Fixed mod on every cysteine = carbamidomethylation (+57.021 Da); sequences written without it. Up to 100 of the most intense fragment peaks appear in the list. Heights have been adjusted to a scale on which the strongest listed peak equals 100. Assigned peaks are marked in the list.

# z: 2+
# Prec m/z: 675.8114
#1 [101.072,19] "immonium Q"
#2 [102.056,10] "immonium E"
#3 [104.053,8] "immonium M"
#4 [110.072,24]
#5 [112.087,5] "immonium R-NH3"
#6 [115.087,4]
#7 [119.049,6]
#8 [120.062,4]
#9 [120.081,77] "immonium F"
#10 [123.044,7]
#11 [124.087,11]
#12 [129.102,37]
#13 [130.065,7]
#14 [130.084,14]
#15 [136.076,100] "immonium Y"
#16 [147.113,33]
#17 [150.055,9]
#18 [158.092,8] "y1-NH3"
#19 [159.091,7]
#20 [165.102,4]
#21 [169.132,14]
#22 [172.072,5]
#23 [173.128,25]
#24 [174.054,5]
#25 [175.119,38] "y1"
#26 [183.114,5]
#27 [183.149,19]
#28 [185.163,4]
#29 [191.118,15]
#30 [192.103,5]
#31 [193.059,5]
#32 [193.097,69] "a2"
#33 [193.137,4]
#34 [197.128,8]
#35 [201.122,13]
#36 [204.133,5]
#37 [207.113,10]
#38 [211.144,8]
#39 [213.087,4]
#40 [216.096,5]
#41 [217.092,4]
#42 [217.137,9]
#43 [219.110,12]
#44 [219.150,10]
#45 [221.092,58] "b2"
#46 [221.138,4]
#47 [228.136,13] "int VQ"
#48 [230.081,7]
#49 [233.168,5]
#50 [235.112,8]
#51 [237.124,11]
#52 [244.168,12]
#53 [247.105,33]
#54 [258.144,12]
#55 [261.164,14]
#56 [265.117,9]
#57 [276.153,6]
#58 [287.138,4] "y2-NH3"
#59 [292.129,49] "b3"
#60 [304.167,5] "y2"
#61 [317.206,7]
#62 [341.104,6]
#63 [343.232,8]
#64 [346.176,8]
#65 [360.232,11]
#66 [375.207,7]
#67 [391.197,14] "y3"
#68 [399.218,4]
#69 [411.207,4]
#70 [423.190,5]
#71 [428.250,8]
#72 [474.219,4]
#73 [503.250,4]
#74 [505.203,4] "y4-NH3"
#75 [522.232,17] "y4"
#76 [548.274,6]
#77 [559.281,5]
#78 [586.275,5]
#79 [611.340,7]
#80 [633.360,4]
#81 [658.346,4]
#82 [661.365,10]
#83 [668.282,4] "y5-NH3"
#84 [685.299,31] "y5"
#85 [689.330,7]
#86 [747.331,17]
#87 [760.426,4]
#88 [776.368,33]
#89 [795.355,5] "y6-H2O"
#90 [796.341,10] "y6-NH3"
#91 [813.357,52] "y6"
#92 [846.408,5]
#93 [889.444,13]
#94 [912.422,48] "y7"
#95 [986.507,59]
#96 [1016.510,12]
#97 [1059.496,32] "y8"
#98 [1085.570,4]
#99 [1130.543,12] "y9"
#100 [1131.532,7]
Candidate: GYAFVQYMSER
ID confidence: 99%
Error: +0.6 ppm; Intensity explained: 48%; Cleavages seen: 9 of 10; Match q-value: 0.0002; Residues the ladder does not order: G1-Y2

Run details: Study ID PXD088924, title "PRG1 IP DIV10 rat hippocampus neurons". Sample species: Rattus norvegicus. The proteins underwent trypsin digestion. Tandem mass spectra were obtained on Q Exactive HF-X. Charge deconvolution was applied to those fragments whose charge was readable.